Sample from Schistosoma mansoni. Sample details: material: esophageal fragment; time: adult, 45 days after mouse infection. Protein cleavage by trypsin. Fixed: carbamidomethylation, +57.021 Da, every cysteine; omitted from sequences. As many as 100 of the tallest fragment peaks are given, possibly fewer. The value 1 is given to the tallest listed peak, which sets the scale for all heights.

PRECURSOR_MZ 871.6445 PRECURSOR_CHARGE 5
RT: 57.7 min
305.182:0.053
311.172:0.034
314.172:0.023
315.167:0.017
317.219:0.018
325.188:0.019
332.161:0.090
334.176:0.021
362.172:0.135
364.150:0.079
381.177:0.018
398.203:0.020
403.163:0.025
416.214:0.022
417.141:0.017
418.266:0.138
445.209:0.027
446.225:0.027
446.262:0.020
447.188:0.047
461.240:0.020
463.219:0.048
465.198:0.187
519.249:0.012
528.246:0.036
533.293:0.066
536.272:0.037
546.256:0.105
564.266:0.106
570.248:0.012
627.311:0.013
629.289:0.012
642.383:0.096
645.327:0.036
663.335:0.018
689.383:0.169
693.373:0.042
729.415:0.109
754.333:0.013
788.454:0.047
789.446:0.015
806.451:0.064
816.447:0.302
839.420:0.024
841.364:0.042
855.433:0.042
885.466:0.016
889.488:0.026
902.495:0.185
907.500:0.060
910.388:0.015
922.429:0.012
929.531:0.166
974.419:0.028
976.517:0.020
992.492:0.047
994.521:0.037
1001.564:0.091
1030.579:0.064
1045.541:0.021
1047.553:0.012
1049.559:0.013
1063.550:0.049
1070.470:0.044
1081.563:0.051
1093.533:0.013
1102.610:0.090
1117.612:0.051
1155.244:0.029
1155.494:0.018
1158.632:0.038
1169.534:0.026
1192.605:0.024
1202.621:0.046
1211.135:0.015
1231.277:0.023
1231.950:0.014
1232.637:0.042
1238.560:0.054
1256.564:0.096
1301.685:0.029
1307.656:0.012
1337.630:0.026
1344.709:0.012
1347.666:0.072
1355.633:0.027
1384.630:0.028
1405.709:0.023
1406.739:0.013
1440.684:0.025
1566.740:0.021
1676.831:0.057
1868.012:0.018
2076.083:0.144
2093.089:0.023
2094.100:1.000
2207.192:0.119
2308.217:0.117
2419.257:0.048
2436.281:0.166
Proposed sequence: TTFDVVTQSGTVHCAQSVQTIPEERPVFHTVNVGVDLTGK
Confidence in the match: 0.90
Chemical formula: C189H301N53O63S
Theoretical neutral mass: 4353.1699 Da
Share of listed intensity explained: 57%
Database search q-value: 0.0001
Taxon: Schistosoma mansoni
Neutral mass: 4353.186 Da
Fragment annotation:
305.182,y3
314.172,int. DVV
315.167,int. QSV
332.161,b3-18
362.172,int. FDV
364.150,int. TFD
416.214,int. VTQS
418.266,y4
447.188,b4-18
461.240,int. FDVV
463.219,int. TFDV
465.198,b4
533.293,y5
536.272,a5
546.256,b5-18
564.266,b5
645.327,b6-18
663.335,b6
689.383,y7
788.454,y8
885.466,y9-17
902.495,y9
1001.564,y10
1047.553,y19(2+)
1102.610,y11
1868.012,y17
2076.083,y19-18
2094.100,y19
2207.192,y20
2308.217,y21
2419.257,y22-17
2436.281,y22
Likely co-fragmented peptide: SVLHQQLTSSWDDSTLSSPVEGLK [z=3] - y3 317.219, y4 446.262, y6 642.383, b6 693.373, y7 729.415, b7 806.451, y8 816.447, b8 907.500, y9 929.531, y10 1030.579, b10 1081.563, y11 1117.612, y12 1232.637, y13 1347.666